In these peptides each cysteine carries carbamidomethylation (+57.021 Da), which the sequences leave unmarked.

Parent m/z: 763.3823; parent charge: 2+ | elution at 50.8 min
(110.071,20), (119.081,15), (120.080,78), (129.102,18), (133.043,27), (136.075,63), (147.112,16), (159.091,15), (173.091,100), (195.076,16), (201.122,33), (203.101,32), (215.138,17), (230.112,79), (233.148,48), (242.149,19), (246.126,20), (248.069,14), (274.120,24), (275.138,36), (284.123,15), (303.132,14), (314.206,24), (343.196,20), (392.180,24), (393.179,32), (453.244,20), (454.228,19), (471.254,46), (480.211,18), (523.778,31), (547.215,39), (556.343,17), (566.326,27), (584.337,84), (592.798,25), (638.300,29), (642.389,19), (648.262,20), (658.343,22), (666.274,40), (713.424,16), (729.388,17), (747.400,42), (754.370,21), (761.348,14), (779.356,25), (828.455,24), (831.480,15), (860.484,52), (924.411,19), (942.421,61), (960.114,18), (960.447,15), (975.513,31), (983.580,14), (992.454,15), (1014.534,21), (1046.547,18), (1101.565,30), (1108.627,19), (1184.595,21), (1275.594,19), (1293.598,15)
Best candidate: TQLGAIYIDASCLT (confident)
Modified residues: only the fixed ones; Elemental formula: C66H108N16O23S; Monoisotopic mass: 1524.7494 Da; Precursor error: +0.4 ppm; Explained intensity: 56%; Protein match: Nuclear transport factor 2 (NUTF2, P61970); Protein positions: 27-40; Residues the ladder does not order: T1-Q2, G4-A5, L13-T14
Interpreted peaks: 133.043 C(cam) immonium | 136.075 Y immonium | 215.138 y2-H2O | 230.112 b2 | 233.148 y2 | 242.149 int. QL | 246.126 int. CL-CO | 248.069 int. SC | 274.120 int. CL | 343.196 b3 | 392.180 int. YID | 393.179 y3 | 453.244 b5-H2O | 454.228 b5-NH3 | 471.254 b5 | 480.211 y4 | 556.343 a6 | 566.326 b6-H2O | 584.337 b6 | 648.262 y6-H2O | 666.274 y6 | 729.388 b7-H2O | 747.400 b7 | 754.370 p-H2O(2+) | 761.348 y7-H2O | 779.356 y7 | 860.484 b8 | 924.411 y8-H2O | 942.421 y8 | 975.513 b9 | 1046.547 b10 | 1275.594 b12-H2O | 1293.598 b12

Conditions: The sample was prepared from Homo sapiens. Trypsin digestion, strong anion exchange enrichment with 0.4/0.8/1.6 M NaCl elution, chondroitinase ABC partial depolymerization; LC-MS/MS with HCD on Q Exactive (some on Orbitrap Fusion); variable collision energy and sodium adducts. Experimental condition: material: urine. These are HCD spectra.